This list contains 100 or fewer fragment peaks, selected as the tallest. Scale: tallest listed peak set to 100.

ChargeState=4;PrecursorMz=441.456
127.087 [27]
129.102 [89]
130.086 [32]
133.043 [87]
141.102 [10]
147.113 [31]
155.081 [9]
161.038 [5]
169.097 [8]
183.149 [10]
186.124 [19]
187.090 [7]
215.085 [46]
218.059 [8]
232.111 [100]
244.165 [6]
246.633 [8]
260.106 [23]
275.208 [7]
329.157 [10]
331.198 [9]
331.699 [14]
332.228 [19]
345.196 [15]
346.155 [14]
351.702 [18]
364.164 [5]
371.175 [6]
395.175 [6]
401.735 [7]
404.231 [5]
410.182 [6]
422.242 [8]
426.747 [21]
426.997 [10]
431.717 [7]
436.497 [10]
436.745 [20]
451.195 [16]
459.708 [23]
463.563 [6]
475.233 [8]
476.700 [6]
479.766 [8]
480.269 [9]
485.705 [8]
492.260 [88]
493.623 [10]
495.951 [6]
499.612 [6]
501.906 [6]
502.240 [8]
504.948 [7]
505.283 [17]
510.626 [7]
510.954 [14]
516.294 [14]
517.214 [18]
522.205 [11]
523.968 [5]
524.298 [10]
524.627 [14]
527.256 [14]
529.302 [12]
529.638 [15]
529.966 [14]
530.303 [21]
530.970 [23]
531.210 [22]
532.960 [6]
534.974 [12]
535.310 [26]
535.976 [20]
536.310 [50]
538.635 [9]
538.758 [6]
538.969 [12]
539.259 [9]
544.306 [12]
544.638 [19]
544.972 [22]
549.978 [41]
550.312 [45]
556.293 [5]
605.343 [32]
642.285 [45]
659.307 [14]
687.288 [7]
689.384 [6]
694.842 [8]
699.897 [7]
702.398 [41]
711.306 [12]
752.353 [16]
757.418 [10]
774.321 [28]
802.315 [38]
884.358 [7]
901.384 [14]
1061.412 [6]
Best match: C(cam)VDGRPTDC(cam)PLC(cam)GKK - 0.99
Modified residues: carbamidomethylation on C1, carbamidomethylation on C9 and carbamidomethylation on C12; Monoisotopic mass: 1761.7960 Da; Share of listed intensity explained: 42%; Cleavages seen: 9 of 14; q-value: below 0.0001; Taxon: Trichoplusia ni; Measured neutral mass: 1761.795 Da; Residues the ladder does not order: C1-V2, G4-D8
Assignments:
- 147.113: y1
- 275.208: y2
- 332.228: y3
- 492.260: y4
- 246.633: y4^2+
- 605.343: y5
- 702.398: y6
- 351.702: y6^2+
- 431.717: y7^2+
- 694.842: y12^2+
- 463.563: y12^3+
- 752.353: y13^2+
- 501.906: y13^3+
- 260.106: b2
- 901.384: b8
- 451.195: b8^2+
- 1061.412: b9
- 531.210: b9^2+
- 129.102: y1-H2O
- 130.086: y1-NH3
- 475.233: y4-NH3
- 884.358: b8-NH3
- 522.205: b9-H2O^2+
- 133.043: a1
- 232.111: a2
- 329.157: int. DGR
- 346.155: int. C(cam)GK
- 371.175: int. C(cam)PL
- 556.293: int. PLC(cam)GK
- 502.240: y13^3+ 13C

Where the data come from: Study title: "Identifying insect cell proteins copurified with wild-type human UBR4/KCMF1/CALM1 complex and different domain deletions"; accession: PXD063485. Species sampled: Trichoplusia ni. Sample conditions: strain: High Five cells; material: purified recombinant human UBR4/KCMF1/CALM1 complex with copurified insect proteins; extract: HisTrap affinity and size-exclusion purification. Enzyme used for proteolysis: trypsin. Acquired on Orbitrap Exploris 480 with HCD.